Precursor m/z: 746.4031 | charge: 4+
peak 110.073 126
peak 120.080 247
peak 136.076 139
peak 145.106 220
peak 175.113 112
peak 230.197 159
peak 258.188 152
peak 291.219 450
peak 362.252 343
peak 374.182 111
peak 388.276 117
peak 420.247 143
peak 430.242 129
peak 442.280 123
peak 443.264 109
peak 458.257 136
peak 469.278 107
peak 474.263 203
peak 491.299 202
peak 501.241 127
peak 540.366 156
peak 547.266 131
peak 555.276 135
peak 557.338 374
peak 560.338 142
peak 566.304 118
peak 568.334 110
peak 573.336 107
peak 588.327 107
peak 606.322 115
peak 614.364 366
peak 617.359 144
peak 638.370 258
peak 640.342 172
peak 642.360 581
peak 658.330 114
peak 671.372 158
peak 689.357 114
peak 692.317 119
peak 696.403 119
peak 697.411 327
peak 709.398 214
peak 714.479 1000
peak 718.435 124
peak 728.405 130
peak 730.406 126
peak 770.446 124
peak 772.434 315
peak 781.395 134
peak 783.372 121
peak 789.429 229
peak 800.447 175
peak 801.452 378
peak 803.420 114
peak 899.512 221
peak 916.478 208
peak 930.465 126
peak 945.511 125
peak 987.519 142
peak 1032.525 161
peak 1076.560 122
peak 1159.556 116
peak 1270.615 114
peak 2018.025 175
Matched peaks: 291.219 is y1, 362.252 is y2, 491.299 is y3, 638.370 is y4, 709.398 is y5, 642.360 is b5, 789.429 is b6, 1032.525 is b9, 474.263 is y3-NH3, 230.197 is a1, 614.364 is a5, 120.080 is imm(F)
Proposed peptide: (+144.10)-LTPADFAGDAGELK(+144.10)TGADALAAFEAK(+144.10)
Reliability: high, 90%
Molecular formula: C125[13C]9H212N31[15N]3O42
Theoretical neutral mass: 2981.5711 Da
Intensity explained: 28%
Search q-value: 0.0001
Species: Acidithiobacillus ferrooxidans
Measured neutral mass: 2981.583 Da

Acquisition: Derived from Acidithiobacillus ferrooxidans ATCC 53993. Conditions of this sample: strain: ATCC 53993; material: cells; itraq mix: control (114), adapted to 100 mM CdSO4 (115), 60 min shock in 75 mM CdSO4 (116). The proteins underwent trypsin digestion. Instrument used: TripleTOF 5600.